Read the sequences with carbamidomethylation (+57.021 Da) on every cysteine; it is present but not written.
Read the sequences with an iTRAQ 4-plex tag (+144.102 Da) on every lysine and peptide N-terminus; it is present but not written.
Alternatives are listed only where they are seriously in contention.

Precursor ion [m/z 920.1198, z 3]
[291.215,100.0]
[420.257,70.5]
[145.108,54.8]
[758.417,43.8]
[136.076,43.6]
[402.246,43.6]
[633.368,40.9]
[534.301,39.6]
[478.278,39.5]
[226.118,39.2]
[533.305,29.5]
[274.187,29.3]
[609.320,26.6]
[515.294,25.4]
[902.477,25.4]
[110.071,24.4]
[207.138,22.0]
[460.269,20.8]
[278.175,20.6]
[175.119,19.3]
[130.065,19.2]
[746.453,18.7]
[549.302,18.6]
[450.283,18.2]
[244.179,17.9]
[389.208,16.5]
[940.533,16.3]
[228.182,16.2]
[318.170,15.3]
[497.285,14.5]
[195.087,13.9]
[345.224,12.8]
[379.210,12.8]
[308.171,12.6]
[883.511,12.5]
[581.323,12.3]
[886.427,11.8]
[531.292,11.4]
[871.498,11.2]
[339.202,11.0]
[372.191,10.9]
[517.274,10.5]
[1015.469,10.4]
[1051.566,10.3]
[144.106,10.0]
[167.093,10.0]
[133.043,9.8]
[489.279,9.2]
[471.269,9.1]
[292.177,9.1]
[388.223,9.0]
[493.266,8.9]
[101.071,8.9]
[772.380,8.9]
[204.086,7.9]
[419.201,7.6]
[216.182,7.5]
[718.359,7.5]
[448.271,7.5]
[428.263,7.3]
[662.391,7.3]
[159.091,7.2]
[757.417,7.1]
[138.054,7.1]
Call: VTTSPQIMDSCYYQGHIVNEK
Match probability: 99%
Formula: C114[13C]6H188N30[15N]2O38S2; Calculated monoisotopic mass: 2757.3346 Da; Explained intensity: 61%; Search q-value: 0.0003; Protein: Disintegrin and metalloproteinase domain-containing protein 28 (Adam28, Q9JLN6); Residues: 97-117; Protein's organism: Mus musculus; Observed mass: 2757.338 Da
Marked peaks: y(1) = 291.215; y(2) = 420.257; y(3) = 534.301; y(4) = 633.368; y(5) = 746.453; y(6) = 883.511; y(7) = 940.533; b(1) = 244.179; b(2) = 345.224; b(4) = 533.305; b(6) = 758.417; b(7) = 871.498; y(1)-NH3 = 274.187; y(2)-H2O = 402.246; y(3)-NH3 = 517.274; y(8)-NH3 = 1051.566; b(3)-H2O = 428.263; b(4)-H2O = 515.294; a(1) = 216.182; internal GH-CO = 167.093; internal GH = 195.087; internal PQ = 226.118; internal GHI = 308.171; internal PQI = 339.202; imm Q = 101.071; imm H = 110.071; imm C(cam) = 133.043; imm Y = 136.076; cleaved tag = 145.108

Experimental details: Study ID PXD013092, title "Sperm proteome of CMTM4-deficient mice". Sample organism: Mus musculus. Recorded for this sample: material: sperm; itraq mix: Cmtm4 knockout and wild type. Protein digestion was performed with trypsin. Tandem mass spectra were obtained on Q Exactive.